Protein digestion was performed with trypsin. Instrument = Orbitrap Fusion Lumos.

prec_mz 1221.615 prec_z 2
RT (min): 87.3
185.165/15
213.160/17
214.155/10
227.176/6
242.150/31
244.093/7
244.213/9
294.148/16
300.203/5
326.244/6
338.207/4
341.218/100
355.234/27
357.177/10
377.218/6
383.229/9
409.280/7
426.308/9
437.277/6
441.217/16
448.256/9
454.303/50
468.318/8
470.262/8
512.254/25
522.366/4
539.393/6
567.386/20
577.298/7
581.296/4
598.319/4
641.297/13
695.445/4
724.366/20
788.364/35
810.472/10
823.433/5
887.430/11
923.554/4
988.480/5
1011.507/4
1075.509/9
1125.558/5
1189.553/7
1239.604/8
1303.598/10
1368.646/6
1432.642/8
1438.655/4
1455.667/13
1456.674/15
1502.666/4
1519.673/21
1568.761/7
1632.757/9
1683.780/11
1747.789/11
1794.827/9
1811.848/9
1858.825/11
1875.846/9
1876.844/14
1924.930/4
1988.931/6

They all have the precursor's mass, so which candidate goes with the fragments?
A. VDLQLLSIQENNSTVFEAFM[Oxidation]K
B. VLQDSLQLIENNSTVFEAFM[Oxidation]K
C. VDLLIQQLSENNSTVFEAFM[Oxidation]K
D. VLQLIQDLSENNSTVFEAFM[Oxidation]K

Which one? D, VLQLIQDLSENNSTVFEAFM[Oxidation]K.

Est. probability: 99%
Fragment annotation: [(185.165, "a2"), (213.160, "b2"), (214.155, "int. LQ-CO"), (227.176, "int. LI"), (242.150, "int. LQ"), (244.093, "int. QD"), (294.148, "y2"), (341.218, "b3"), (355.234, "int. LQL"), (357.177, "int. IQD"), (377.218, "y3-CH4SO"), (426.308, "a4"), (437.277, "b4-NH3"), (441.217, "y3"), (448.256, "y4-CH4SO"), (454.303, "b4"), (468.318, "int. LQLI"), (470.262, "int. LIQD"), (512.254, "y4"), (539.393, "a5"), (567.386, "b5"), (577.298, "y5-CH4SO"), (641.297, "y5"), (695.445, "b6"), (724.366, "y6-CH4SO"), (788.364, "y6"), (810.472, "b7"), (823.433, "y7-CH4SO"), (887.430, "y7"), (923.554, "b8"), (988.480, "y8"), (1075.509, "y9"), (1125.558, "y10-CH4SO"), (1189.553, "y10"), (1239.604, "y11-CH4SO"), (1303.598, "y11"), (1368.646, "y12-CH4SO"), (1432.642, "y12"), (1455.667, "y13-CH4SO"), (1456.674, "y13-CH4SO+i"), (1519.673, "y13"), (1568.761, "y14-CH4SO"), (1632.757, "y14"), (1683.780, "y15-CH4SO"), (1747.789, "y15"), (1811.848, "y16-CH4SO"), (1858.825, "y16-NH3"), (1875.846, "y16"), (1876.844, "y16+i"), (1924.930, "y17-CH4SO"), (1988.931, "y17")]